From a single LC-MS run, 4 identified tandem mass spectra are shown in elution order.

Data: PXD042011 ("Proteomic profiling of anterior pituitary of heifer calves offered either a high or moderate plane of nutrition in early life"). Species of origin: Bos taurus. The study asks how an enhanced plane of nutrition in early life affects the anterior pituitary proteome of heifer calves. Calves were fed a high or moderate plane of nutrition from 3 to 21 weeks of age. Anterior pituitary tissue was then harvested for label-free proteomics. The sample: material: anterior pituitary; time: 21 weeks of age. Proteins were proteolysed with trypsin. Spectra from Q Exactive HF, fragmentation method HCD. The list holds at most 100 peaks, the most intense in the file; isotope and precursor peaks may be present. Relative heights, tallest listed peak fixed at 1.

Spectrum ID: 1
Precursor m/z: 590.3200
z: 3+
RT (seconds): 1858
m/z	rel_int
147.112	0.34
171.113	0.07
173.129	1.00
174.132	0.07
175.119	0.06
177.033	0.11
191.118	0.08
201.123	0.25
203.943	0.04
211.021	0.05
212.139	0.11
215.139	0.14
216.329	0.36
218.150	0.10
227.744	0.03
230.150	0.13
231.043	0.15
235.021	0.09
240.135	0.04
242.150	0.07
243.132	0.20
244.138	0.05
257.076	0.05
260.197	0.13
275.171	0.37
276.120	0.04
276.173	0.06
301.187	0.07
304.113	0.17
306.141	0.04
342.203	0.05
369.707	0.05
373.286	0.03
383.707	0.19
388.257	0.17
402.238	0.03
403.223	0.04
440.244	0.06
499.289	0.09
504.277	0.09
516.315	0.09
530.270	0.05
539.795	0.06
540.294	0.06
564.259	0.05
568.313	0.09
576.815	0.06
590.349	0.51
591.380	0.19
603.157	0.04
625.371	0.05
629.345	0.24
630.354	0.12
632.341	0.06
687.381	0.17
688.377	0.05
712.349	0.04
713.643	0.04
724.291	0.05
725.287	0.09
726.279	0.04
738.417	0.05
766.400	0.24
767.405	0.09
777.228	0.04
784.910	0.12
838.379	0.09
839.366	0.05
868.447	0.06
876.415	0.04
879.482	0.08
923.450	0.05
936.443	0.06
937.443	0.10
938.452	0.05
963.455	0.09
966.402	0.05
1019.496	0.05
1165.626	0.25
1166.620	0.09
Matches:
1) SLSSTKPTVNEHDLLK | very likely, 90%
Modifications: none; Bonds covered: 7 of 15; Species: Bos taurus; Precursor neutral mass: 1767.938 Da
Fragment assignments:
ion	m/z
y1	147.112
a2	173.129
a2 iso1	174.132
b2	201.123
y2	260.197
int SST	276.120
int DLL	342.203
y3	373.286
y5	625.371
y14 2+	784.910
y7	868.447
y10	1165.626
y10 iso1	1166.620

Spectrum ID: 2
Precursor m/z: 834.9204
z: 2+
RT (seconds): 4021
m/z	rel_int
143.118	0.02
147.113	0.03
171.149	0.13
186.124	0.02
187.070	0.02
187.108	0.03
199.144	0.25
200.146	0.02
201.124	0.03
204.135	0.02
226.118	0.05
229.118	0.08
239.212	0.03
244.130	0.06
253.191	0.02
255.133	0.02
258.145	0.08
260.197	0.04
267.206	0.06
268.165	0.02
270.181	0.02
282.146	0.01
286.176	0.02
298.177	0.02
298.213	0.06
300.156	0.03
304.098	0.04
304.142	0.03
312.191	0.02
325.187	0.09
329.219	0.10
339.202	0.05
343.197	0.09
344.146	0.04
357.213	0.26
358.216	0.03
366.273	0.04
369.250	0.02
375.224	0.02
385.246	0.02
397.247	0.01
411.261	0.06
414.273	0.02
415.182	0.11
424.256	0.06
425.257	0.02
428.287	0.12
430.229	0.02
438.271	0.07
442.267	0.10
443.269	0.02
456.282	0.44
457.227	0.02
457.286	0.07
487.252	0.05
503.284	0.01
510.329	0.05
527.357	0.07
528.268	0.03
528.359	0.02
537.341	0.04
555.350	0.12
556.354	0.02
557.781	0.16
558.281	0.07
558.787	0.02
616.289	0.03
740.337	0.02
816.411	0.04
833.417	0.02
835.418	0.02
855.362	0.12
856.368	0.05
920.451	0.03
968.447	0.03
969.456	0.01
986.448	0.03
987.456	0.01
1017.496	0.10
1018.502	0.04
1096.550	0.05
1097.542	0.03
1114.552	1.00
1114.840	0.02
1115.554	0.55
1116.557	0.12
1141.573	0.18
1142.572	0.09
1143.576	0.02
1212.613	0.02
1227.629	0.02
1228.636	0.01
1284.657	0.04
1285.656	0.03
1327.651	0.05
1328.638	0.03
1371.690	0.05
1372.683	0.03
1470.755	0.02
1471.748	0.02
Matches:
1) LDIDAPDISIEGPEGK | very likely, 90%
Modifications: none; Bonds covered: 11 of 15; Species: Bos taurus; Precursor neutral mass: 1667.826 Da
Fragment assignments:
ion	m/z
y1	147.113
y2-H2O	186.124
y2-NH3	187.108
a2	201.124
y2	204.135
b2	229.118
y4	430.229
b4	457.227
y5	487.252
b5	528.268
y6	616.289
b7	740.337
y8	816.411
y11	1141.573
y11 iso1	1142.572
y11 iso2	1143.576
y12	1212.613
y13	1327.651
Apparently also in the isolation window: VVVSGLPPSGSWQDLK/2 at m/z 834.95, with b2 199.144, y2 260.197, b3 298.213, y3 375.224, b4 385.246, b5 442.267, y4 503.284, b6 555.350, y7 833.417, y8 920.451, y9 1017.496, y10 1114.552, y11 1227.629, y12 1284.657, y13 1371.690, y14 1470.755

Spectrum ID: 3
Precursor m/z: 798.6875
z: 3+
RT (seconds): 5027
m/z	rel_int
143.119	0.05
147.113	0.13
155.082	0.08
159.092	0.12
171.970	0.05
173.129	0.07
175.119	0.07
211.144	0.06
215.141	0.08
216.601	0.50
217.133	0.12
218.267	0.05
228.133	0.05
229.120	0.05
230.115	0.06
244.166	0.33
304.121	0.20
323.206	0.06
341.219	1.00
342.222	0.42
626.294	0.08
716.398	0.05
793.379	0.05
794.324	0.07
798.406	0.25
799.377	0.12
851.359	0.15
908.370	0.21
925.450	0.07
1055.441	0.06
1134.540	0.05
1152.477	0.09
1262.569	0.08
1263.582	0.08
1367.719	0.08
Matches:
1) GIGMGNLGPAGMEGPFGGGMENMGR | very likely, 90%
Modifications: none; Bonds covered: 8 of 24; Species: Bos taurus; Precursor neutral mass: 2393.041 Da
Fragment assignments:
ion	m/z
a2	143.119
y1	175.119
b3	228.133
b7-NH3	626.294
y7	794.324
y8	851.359
y9	908.370
b11	925.450
y10	1055.441
y11	1152.477

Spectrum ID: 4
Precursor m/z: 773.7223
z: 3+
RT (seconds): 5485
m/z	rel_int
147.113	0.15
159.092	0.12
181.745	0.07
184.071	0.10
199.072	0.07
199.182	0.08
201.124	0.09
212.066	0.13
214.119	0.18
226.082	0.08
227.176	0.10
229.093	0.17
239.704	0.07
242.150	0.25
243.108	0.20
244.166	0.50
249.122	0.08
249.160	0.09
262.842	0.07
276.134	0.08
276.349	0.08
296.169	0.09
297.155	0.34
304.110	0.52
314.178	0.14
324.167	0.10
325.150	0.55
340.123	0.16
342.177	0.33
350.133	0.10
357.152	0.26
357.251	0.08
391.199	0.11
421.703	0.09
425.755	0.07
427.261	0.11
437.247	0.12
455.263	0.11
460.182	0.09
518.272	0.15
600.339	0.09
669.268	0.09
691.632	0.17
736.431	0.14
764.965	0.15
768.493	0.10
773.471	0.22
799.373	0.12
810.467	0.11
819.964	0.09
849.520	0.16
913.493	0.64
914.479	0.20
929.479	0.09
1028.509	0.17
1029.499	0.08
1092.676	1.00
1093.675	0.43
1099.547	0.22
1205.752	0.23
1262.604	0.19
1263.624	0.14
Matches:
1) NNQFQALLQYADPLNAHYAK | very likely, 90%
Modifications: none; Bonds covered: 9 of 19; Precursor neutral mass: 2318.145 Da
Fragment assignments:
ion	m/z
y1	147.113
y2-NH3	201.124
b2-NH3	212.066
b2	229.093
b3-NH3	340.123
int YAD	350.133
b3	357.152
y4	518.272
b7-NH3	799.373
y8	913.493
b8	929.479
y9	1028.509
y10	1099.547
y11	1262.604